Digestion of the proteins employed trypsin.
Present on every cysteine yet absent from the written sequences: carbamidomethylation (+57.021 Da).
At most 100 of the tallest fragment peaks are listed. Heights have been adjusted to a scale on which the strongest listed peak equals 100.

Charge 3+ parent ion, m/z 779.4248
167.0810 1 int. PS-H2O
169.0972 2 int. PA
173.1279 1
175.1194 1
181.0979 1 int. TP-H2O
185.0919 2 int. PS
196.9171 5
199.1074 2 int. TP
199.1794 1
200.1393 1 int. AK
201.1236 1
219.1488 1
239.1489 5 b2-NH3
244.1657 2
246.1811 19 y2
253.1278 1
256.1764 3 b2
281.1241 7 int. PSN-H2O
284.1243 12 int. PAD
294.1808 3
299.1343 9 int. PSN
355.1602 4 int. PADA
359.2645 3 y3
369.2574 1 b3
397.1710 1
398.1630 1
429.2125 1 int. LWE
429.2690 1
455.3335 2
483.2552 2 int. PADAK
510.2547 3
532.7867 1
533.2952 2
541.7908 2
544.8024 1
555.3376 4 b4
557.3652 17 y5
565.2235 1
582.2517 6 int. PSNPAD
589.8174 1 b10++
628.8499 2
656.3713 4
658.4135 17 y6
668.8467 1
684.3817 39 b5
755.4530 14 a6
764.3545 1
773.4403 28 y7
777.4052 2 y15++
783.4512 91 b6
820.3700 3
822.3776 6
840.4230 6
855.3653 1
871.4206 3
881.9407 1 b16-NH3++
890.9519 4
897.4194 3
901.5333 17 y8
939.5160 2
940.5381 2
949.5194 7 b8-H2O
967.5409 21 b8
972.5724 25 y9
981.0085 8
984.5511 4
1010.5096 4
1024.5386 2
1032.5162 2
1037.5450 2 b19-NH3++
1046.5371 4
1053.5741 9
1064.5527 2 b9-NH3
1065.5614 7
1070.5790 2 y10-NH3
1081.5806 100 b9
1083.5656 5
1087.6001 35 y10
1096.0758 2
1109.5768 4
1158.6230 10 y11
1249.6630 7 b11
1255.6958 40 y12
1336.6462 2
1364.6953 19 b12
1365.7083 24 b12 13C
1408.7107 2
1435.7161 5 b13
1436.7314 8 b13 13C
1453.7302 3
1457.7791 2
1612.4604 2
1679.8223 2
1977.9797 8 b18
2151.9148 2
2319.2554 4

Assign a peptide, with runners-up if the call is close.
VRLWEVPSNPADAKDTPTIVK (high)